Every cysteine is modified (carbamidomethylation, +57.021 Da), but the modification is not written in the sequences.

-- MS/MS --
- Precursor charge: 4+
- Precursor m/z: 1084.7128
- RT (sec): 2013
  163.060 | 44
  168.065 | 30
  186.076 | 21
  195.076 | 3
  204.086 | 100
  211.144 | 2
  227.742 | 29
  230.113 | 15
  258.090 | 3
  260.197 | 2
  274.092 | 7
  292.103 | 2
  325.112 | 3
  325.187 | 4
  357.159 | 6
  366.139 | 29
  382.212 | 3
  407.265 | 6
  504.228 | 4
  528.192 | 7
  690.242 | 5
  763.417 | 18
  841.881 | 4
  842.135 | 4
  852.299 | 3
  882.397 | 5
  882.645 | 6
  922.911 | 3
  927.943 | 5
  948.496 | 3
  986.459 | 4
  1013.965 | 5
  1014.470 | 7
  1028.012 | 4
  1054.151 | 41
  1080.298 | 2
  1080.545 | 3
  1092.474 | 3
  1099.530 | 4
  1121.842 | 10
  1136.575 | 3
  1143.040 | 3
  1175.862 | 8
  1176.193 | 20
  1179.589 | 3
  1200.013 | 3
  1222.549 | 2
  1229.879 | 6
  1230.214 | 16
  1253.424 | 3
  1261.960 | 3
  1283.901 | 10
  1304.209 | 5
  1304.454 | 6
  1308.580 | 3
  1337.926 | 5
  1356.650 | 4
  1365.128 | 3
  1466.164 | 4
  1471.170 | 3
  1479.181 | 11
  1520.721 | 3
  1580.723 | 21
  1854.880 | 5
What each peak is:
* 260.197 = y2
* 407.265 = y3
* 763.417 = y6
* 382.212 = y6^2
* 948.496 = y8
* 1136.575 = y10
* 1356.650 = y12
* 1854.880 = y16
* 927.943 = y16^2
* 1013.965 = y18^2
* 1222.549 = y22^2
* 230.113 = b2
* 325.187 = b3-H2O
* 168.065 = HexNAc-2H2O
* 186.076 = HexNAc-H2O
* 204.086 = HexNAc
* 366.139 = HexHexNAc
* 528.192 = Hex2HexNAc
* 986.459 = Y0^3
* 1054.151 = Y1^3
* 1121.842 = Y2^3
* 1175.862 = Y3^3
* 1229.879 = Y4^3
* 1283.901 = Y5^3
* 1479.181 = Y0^2
* 1580.723 = Y1^2
* 258.090 = internal-PC
* 357.159 = internal-PCV
* 504.228 = internal-PCVF
* 1014.470 = y18^2+i
* 1176.193 = Y3^3+i
* 1230.214 = Y4^3+i
Leading candidate: TQLGNCSGIGDPTHYGYSTGQPCVFIK, glycosylated (about 1378 Da of glycan, composition uncertain)
How sure: strong
Alternative assignments: none

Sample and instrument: Protease for the digest: trypsin. Fragmentation type: HCD.